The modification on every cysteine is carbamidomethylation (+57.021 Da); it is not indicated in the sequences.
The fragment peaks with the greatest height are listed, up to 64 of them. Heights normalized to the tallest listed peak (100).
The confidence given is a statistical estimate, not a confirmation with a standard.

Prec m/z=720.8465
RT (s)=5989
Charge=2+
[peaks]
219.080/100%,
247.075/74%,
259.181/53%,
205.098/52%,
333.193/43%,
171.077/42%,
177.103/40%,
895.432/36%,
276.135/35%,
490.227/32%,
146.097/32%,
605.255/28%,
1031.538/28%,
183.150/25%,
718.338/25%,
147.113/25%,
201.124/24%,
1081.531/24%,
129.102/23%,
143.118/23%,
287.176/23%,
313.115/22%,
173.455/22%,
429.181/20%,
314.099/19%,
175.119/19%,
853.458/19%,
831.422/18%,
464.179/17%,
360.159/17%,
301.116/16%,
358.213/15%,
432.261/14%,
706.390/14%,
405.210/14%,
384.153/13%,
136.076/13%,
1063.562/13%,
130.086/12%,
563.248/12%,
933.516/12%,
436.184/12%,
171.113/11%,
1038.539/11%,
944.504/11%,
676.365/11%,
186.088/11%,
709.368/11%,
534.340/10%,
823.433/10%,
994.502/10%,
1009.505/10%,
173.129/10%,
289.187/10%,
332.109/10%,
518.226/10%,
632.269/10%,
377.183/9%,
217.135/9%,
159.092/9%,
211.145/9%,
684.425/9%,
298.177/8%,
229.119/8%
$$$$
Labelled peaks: 129.102 [y1-H2O]; 130.086 [y1-NH3]; 136.076 [Imm-Y]; 147.113 [y1]; 159.092 [Imm-W]; 219.080 [a2]; 247.075 [b2]; 301.116 [int. GEN]; 333.193 [y2]; 360.159 [b3]; 377.183 [int. NYV]; 429.181 [b4-H2O]; 432.261 [y3]; 464.179 [int. GENY]; 709.368 [y5]; 895.432 [y7]; 994.502 [y8]; 1081.531 [y9]
Peptide candidates:
1. DMLSVGENYVWK - firm, 99%
Calculated monoisotopic mass: 1439.6755 Da | Share of listed intensity explained: 35% | Bond coverage: 8 of 11 | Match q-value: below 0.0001 | From protein: Heavy metal translocating P-type ATPase (HMPREF0397_1123, D5RD38) | Order not shown by the fragments: D1-M2, G6-E7, N8-Y9

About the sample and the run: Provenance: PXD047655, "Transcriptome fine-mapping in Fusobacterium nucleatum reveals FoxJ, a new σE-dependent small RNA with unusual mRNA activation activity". This one is from Fusobacterium nucleatum subsp. nucleatum ATCC 23726. Protein cleavage by trypsin. Tandem mass spectra were obtained on Orbitrap Fusion by means of HCD fragmentation.